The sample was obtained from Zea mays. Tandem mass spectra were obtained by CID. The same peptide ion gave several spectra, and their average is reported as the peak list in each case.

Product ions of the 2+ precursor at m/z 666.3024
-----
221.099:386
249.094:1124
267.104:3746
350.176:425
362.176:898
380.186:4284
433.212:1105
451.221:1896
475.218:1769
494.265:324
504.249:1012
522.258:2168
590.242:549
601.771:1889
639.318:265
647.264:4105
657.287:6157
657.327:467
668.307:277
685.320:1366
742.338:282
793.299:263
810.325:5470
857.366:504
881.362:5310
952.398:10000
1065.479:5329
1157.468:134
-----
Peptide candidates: {"EHIAAYGDGNER": "almost certain, 99%"}
Explained intensity: 98%
Protein match: Glutamine synthetase root isozyme 2 (GLN2, P38560)
Location: 278-289
Order not fixed by the main ion series: G9-E11
Interpreted peaks: 475.218 is y4; 590.242 is y5 +D; 647.264 is y6 +G; 810.325 is y7 +Y; 881.362 is y8 +A; 952.398 is y9 +A; 1065.479 is y10 +I; 601.771 is y11 2+ +H; 267.104 is b2 +EH; 380.186 is b3 +I; 451.221 is b4 +A; 522.258 is b5 +A; 685.320 is b6 +Y; 742.338 is b7 +G; 857.366 is b8 +D; 1157.468 is b11 +GNE; 793.299 is y7-NH3; 249.094 is b2-H2O; 362.176 is b3-H2O; 433.212 is b4-H2O; 504.249 is b5-H2O; 494.265 is a5; 657.327 is a6; 657.287 is prec-H2O 2+